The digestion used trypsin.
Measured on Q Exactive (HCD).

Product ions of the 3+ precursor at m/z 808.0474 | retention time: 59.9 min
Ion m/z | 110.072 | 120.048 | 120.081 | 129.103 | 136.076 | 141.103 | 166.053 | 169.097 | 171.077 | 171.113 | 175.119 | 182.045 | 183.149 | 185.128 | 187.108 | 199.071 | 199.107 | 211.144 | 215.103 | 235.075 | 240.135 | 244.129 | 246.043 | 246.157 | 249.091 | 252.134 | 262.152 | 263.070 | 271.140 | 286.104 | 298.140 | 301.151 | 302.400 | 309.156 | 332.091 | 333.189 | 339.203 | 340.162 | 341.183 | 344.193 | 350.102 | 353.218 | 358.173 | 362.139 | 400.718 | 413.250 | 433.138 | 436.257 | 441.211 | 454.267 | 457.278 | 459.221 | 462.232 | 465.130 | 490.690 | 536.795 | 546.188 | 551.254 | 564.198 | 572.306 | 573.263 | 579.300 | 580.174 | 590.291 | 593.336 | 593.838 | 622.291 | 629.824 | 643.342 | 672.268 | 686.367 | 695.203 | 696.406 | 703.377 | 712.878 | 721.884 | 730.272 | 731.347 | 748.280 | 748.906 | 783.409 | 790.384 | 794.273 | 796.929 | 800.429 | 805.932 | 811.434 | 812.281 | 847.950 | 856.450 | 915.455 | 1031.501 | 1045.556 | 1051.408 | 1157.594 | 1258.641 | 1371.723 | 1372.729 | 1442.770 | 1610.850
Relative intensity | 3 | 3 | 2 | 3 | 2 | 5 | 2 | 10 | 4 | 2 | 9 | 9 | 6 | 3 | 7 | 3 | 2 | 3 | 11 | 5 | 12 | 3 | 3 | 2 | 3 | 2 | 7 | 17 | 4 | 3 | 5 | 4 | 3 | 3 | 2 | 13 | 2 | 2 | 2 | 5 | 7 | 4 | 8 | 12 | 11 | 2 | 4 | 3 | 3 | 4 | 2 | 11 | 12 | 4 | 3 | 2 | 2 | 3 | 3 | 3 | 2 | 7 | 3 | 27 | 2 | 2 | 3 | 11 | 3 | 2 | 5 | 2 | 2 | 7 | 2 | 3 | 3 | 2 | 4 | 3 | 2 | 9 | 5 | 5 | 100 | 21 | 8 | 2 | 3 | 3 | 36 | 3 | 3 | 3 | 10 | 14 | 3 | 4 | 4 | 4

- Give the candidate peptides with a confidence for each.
  VDM[Oxidation]SDM[Oxidation]TPAALTK[GG]DPIQEASR (near certain, 99%)

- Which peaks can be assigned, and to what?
  internal-PA-CO	141.103
internal-PA	169.097
internal-TP-CO	171.113
y(1)	175.119
internal-PI-CO	183.149
internal-AL	185.128
a(2)	187.108
internal-TP	199.107
internal-PI	211.144
b(2)	215.103
internal-M[Oxidation]S	235.075
internal-PAA	240.135
internal-M[Oxidation]T	249.091
y(2)	262.152
internal-DM[Oxidation]	263.070
b(3)-CH4SO	298.140
internal-DM[Oxidation]S-H2O	332.091
y(3)	333.189
internal-PIQ	339.203
internal-TPAA	341.183
internal-TK[GG]	344.193
internal-DM[Oxidation]S	350.102
internal-PAAL	353.218
internal-K[GG]D	358.173
b(3)	362.139
y(7)++	400.718
internal-TK[GG]D-H2O	441.211
internal-PAALT	454.267
internal-LTK[GG]	457.278
internal-TK[GG]D	459.221
y(4)	462.232
internal-DM[Oxidation]SD	465.130
b(5)-H2O	546.188
b(5)	564.198
internal-LTK[GG]D	572.306
y(5)-NH3	573.263
y(9)++	579.300
y(5)	590.291
y(10)++	629.824
y(11)++	686.367
internal-PAALTK[GG]	696.406
y(6)	703.377
y(12)-H2O++	712.878
y(12)++	721.884
b(7)-CH4SO	748.280
y(7)-NH3	783.409
b(7)-H2O	794.273
y(14)-H2O++	796.929
y(7)	800.429
y(14)++	805.932
b(7)	812.281
y(15)++	856.450
y(8)	915.455
b(10)	1051.408
y(9)	1157.594
y(10)	1258.641
y(11)	1371.723
y(11) isotope	1372.729
y(12)	1442.770
y(14)	1610.850

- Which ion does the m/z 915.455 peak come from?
  m/z 915.455 is assigned as y(8), that is, the last 8 residues (DPIQEASR), charge 1+.

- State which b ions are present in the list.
  b2, b3, b5, b7 and b10.